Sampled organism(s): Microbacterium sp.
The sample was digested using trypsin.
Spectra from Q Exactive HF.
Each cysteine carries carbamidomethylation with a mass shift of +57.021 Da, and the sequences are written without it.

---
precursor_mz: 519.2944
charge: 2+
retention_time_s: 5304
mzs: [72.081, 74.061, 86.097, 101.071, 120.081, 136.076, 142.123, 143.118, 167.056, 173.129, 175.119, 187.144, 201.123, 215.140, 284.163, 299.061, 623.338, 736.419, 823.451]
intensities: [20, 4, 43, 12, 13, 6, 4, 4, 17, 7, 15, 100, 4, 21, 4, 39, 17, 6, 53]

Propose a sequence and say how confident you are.
TISIGMFLR [very strong, 99%]

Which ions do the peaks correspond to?
187.144  a2+
823.451  y7+
86.097  immonium L/I
215.140  b2+
623.338  y5+
175.119  y1+
120.081  immonium F
173.129  int. IS-CO
736.419  y6+
201.123  int. IS
284.163  b3-H2O+
74.061  a1+

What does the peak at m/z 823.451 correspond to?
m/z 823.451 is labelled y7+, which refers to the last 7 residues (SIGMFLR), charge 1+.

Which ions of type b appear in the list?
b2.